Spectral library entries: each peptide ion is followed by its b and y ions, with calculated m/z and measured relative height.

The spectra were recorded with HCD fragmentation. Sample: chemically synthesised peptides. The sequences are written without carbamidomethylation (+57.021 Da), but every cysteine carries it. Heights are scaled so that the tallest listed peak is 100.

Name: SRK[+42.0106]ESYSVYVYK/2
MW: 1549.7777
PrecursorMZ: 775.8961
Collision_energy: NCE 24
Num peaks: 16
147.113 18 y1
310.176 77 y2
409.245 19 y3
490.246 12 b8(2+)
543.289 7 b4
571.777 44 b9(2+)
572.308 17 y4
621.312 22 b10(2+)
702.843 4 b11(2+)
793.384 8 b6
880.416 4 b7
979.484 42 b8
1142.548 47 b9
1241.616 100 b10
1307.652 4 y10
1404.679 29 b11

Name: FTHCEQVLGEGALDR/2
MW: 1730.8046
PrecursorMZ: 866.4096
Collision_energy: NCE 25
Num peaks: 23
175.119 8 y1
290.146 2 y2
386.182 10 b3
403.230 2 y3
531.289 12 y5
546.213 7 b4
660.331 3 y6
675.255 6 b5
717.353 21 y7
742.352 100 y13(2+)
792.875 10 y14(2+)
803.314 10 b6
830.437 21 y8
902.383 10 b7
929.505 10 y9
1015.467 8 b8
1057.564 9 y10
1072.488 3 b9
1186.606 14 y11
1201.531 5 b10
1329.589 4 b12
1346.637 26 y12
1557.700 4 b14

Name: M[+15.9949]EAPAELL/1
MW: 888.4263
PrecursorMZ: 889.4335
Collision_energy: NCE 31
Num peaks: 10
132.102 6 y1
245.186 9 y2
277.085 69 b2
348.122 100 b3
445.175 7 b4
516.212 14 b5
542.318 89 y5
613.356 18 y6
645.255 27 b6
758.339 14 b7

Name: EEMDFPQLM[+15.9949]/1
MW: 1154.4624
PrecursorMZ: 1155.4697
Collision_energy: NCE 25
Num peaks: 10
279.137 6 y2
504.249 100 y4
505.160 2 b4
651.317 10 y5
652.228 5 b5
749.281 2 b6
766.344 2 y6
877.340 4 b7
897.384 2 y7
990.424 8 b8

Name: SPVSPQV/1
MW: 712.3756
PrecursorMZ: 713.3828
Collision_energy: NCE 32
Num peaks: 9
185.092 13 b2
246.145 12 y2
284.160 16 b3
343.198 100 y3
371.193 20 b4
430.230 24 y4
468.245 2 b5
596.304 4 b6
626.351 3 y6

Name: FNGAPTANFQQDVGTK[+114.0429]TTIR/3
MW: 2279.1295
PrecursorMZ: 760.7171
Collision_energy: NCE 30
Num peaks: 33
175.119 14 y1
262.119 43 b2
288.203 4 y2
319.140 94 b3
366.722 2 y5(2+)
389.251 8 y3
390.177 22 b4
417.246 3 y6(2+)
445.756 4 y7(2+)
490.298 20 y4
495.291 4 y8(2+)
616.833 2 y10(2+)
659.315 11 b7
680.863 2 y11(2+)
732.436 10 y5
754.397 6 y12(2+)
773.358 3 b8
811.418 6 y13(2+)
833.484 11 y6
846.937 11 y14(2+)
890.505 69 y7
897.461 5 y15(2+)
920.426 3 b9
945.987 100 y16(2+)
981.506 5 y17(2+)
989.574 24 y8
1010.016 7 y18(2+)
1104.601 25 y9
1232.659 22 y10
1360.718 13 y11
1507.786 6 y12
1621.829 4 y13
1692.866 1 y14

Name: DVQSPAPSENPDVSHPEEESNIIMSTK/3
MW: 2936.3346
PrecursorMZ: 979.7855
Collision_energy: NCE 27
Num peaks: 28
215.103 19 b2
335.193 4 y3
343.161 43 b3
430.193 34 b4
466.233 6 y4
527.246 3 b5
579.317 4 y5
598.283 9 b6
689.332 4 y12(2+)
801.377 1 y14(2+)
850.912 4 y15(2+)
893.476 1 y8
908.425 4 y16(2+)
956.951 13 y17(2+)
1013.973 9 y18(2+)
1078.494 4 y19(2+)
1122.010 6 y20(2+)
1122.506 5 b11
1151.561 1 y10
1170.537 82 y21(2+)
1206.055 13 y22(2+)
1254.582 100 y23(2+)
1280.604 1 y11
1298.098 32 y24(2+)
1377.657 13 y12
1514.716 3 y13
1601.748 3 y14
1700.816 1 y15

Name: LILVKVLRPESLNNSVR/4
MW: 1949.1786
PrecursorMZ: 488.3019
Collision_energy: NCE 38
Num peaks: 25
175.119 68 y1
181.113 2 y3(2+)
227.175 100 b2
274.187 42 y2
295.156 2 y5(2+)
340.259 34 b3
361.219 54 y3
439.328 5 b4
468.342 2 b8(2+)
475.262 56 y4
504.627 2 y13(3+)
508.262 2 y9(2+)
581.390 5 b10(2+)
586.313 5 y10(2+)
589.305 33 y5
624.906 9 b11(2+)
642.855 25 y11(2+)
666.491 4 b6
692.389 56 y12(2+)
702.389 2 y6
738.469 2 b13(2+)
756.436 77 y13(2+)
805.970 29 y14(2+)
862.513 5 y15(2+)
1015.517 16 y9

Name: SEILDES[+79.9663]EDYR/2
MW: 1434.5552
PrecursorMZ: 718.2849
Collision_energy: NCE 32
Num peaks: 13
175.119 11 y1
217.082 100 b2
330.166 38 b3
338.182 49 y2
443.250 3 b4
453.209 9 y3
582.252 6 y4
610.248 2 y9(2+)
749.250 5 y5
878.293 8 y6
993.320 25 y7
1106.404 20 y8
1219.488 5 y9

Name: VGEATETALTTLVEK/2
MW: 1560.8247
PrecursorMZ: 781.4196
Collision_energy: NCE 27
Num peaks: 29
147.113 10 y1
157.097 25 b2
276.155 22 y2
286.140 48 b3
357.177 35 b4
375.224 19 y3
458.225 12 b5
488.308 9 y4
587.267 11 b6
589.356 20 y5
603.335 2 y11(2+)
638.853 2 y12(2+)
688.315 8 b7
690.403 44 y6
703.375 3 y13(2+)
731.885 4 y14(2+)
759.352 8 b8
803.487 50 y7
872.436 5 b9
874.524 59 y8
973.484 5 b10
975.572 100 y9
1074.531 2 b11
1104.615 74 y10
1187.615 11 b12
1205.662 81 y11
1276.699 38 y12
1405.742 4 y13
1462.764 9 y14

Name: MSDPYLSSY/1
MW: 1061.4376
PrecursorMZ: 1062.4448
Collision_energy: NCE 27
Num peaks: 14
182.081 2 y1
219.080 2 b2
269.113 8 y2
334.107 18 b3
356.145 4 y3
431.159 17 b4
469.229 8 y4
594.223 55 b5
632.293 2 y5
707.307 100 b6
729.345 70 y6
794.339 50 b7
844.372 6 y7
881.371 17 b8

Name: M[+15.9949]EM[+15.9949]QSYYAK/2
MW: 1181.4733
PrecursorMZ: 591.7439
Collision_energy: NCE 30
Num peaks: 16
147.113 72 y1
218.150 96 y2
277.085 53 b2
381.213 76 y3
424.121 28 b3
453.705 22 y7(2+)
518.226 14 y8(2+)
544.277 44 y4
552.179 7 b4
631.309 78 y5
639.211 6 b5
759.367 69 y6
802.275 7 b6
906.403 100 y7
965.338 6 b7
1035.445 28 y8